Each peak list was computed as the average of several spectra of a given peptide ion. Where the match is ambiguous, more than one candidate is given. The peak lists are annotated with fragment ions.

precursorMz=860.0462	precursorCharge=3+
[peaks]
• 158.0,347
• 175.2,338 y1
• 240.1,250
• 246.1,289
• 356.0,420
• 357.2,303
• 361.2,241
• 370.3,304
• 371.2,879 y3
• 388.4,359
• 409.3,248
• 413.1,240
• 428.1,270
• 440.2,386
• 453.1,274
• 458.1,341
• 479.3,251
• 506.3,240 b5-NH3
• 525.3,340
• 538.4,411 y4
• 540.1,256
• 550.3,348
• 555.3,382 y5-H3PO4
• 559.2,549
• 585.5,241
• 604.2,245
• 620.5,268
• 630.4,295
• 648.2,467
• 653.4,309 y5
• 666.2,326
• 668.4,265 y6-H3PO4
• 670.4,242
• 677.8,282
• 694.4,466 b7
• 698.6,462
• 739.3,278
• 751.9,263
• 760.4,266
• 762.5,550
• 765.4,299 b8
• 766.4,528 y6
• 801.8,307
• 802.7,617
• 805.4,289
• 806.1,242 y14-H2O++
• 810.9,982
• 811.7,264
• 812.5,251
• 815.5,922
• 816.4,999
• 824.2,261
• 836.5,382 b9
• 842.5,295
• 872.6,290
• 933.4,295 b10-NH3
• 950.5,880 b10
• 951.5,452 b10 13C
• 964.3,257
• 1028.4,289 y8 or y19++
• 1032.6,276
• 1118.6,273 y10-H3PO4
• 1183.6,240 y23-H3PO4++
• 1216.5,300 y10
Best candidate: NAVTHNGAANPSVESTDM[Oxidation]IDS[Phospho]PVR
Match confidence: 0.99
Formula: C101H165N32O43PS | Calculated mass: 2577.1167 Da | Intensity explained: 32% | Bonds covered: 10 of 23

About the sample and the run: This sample is of Zea mays origin. Peptides were fragmented with HCD. Low-resolution MS/MS; allow 0.5 m/z on fragment masses.